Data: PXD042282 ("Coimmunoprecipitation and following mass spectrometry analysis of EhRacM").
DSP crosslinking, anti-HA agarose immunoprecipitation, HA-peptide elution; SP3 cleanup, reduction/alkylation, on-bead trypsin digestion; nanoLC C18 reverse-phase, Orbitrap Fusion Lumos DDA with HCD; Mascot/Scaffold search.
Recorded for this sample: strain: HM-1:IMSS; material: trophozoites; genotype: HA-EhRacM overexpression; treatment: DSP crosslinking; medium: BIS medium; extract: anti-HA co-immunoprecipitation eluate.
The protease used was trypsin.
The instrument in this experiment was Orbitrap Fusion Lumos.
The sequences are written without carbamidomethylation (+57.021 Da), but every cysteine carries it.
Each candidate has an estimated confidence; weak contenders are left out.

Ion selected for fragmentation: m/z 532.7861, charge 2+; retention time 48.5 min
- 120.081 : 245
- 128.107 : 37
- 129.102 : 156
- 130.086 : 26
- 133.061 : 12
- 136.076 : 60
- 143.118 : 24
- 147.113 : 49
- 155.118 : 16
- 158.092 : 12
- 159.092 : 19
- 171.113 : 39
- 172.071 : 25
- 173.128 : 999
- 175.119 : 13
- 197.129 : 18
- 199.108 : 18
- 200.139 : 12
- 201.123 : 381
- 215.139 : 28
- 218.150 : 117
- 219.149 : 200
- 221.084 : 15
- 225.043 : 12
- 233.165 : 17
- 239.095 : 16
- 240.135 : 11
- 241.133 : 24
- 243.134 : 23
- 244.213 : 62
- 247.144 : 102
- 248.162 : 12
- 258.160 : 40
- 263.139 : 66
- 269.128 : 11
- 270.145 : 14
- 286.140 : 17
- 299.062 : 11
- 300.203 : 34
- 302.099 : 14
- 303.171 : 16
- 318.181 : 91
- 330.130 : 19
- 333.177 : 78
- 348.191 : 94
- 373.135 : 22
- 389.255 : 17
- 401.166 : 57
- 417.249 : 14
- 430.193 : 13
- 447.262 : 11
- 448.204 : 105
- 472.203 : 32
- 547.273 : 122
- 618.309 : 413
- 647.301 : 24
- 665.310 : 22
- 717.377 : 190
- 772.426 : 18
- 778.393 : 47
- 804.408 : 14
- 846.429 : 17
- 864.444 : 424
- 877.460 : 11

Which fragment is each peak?
120.081 Imm-F
129.102 y1-H2O
130.086 y1-NH3
143.118 VA-CO internal
147.113 y1
171.113 VA internal
173.128 a2
200.139 y2-H2O
201.123 b2
218.150 y2
219.149 VF-CO internal
247.144 VF internal
286.140 AVD internal
302.099 DDA internal
318.181 FVA internal
330.130 VDD internal
333.177 y3
348.191 b3
401.166 AVDD internal
417.249 VFVA internal
430.193 y4-H2O
447.262 b4
448.204 y4
547.273 y5
618.309 y6
717.377 y7
846.429 y8-H2O
864.444 y8

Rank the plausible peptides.
TVFVAVDDAK [confident]

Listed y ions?
y1, y2, y3, y4, y5, y6, y7 and y8.